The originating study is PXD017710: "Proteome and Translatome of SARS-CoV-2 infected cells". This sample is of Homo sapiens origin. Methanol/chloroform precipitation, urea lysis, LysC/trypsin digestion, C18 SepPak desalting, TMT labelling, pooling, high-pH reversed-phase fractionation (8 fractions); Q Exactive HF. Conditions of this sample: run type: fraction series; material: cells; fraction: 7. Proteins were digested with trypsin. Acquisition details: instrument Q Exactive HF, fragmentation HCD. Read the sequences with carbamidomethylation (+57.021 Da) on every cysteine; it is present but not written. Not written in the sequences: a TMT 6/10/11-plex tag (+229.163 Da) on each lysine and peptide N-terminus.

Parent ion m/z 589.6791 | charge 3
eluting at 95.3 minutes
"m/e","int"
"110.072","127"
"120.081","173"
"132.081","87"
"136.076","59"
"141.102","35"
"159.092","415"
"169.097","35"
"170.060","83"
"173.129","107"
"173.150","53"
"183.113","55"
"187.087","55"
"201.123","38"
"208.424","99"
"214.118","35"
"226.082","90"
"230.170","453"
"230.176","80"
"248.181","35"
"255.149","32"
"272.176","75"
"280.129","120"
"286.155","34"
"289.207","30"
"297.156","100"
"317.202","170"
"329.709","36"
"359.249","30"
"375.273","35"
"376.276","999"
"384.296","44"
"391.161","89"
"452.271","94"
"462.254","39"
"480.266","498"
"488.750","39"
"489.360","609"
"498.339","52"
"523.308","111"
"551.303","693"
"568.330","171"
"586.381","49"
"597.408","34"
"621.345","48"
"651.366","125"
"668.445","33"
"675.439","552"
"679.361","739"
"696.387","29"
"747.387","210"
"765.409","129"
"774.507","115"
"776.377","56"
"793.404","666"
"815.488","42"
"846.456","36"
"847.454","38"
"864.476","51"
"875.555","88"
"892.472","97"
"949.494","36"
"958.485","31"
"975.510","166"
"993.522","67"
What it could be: {"SYAQNVTVWIK": "firm"}
Mods: only the fixed ones
Calculated monoisotopic mass: 1766.0133 Da
Intensity explained: 76%
Cleavages seen: 10 of 10
Species: Homo sapiens
Neutral mass: 1766.015 Da
Stretches of unproven order: none
Fragment ions: [(136.076, "Imm-Y"), (159.092, "Imm-W"), (173.129, "internal-VT-CO"), (183.113, "internal-VT-H2O"), (201.123, "internal-VT"), (214.118, "internal-NV"), (230.170, "whole tag"), (286.155, "internal-VW"), (289.207, "a1+"), (317.202, "b1+"), (329.709, "y3-NH3++"), (359.249, "y1-NH3+"), (376.276, "y1+"), (452.271, "a2+"), (462.254, "b2-H2O+"), (480.266, "b2+"), (489.360, "y2+"), (523.308, "a3+"), (551.303, "b3+"), (651.366, "a4+"), (675.439, "y3+"), (679.361, "b4+"), (765.409, "a5+"), (774.507, "y4+"), (776.377, "b5-NH3+"), (793.404, "b5+"), (864.476, "a6+"), (875.555, "y5+"), (892.472, "b6+"), (975.510, "b7-H2O+"), (993.522, "b7+")]